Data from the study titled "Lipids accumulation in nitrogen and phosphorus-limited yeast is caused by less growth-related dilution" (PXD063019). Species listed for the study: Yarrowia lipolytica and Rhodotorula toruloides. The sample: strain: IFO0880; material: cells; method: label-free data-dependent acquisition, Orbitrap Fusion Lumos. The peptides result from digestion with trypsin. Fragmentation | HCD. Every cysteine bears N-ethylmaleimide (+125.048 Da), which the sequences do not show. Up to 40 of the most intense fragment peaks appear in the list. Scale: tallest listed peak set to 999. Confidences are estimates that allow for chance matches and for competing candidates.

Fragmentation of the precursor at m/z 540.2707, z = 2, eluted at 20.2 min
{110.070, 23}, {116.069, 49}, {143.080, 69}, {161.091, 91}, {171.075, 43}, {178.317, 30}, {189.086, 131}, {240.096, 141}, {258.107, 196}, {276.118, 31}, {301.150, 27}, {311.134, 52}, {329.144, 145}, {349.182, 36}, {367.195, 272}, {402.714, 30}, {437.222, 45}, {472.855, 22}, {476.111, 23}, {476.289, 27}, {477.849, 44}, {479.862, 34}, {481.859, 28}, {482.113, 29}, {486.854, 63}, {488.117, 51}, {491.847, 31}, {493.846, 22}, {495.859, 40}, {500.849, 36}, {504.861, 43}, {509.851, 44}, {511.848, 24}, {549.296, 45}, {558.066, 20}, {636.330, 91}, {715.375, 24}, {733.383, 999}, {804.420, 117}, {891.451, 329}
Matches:
#1 STSAPSSLSSR (99%)
PTMs: none | Molecular formula: C42H74N14O19 | Theoretical neutral mass: 1078.5255 Da | Mass error: +1.3 ppm | Bond coverage: 6 of 10 | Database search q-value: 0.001
Fragment ions: 349.18 is y3 +SSR | 549.30 is y5 +SL | 636.33 is y6 +S | 733.38 is y7 +P | 367.20 is y7^2 | 804.42 is y8 +A | 402.71 is y8^2 | 891.45 is y9 +S | 189.09 is b2 +ST | 276.12 is b3 +S | 715.38 is y7-18 | 437.22 is y9-18^2 | 171.08 is b2-18 | 258.11 is b3-18 | 329.14 is b4-18 | 161.09 is a2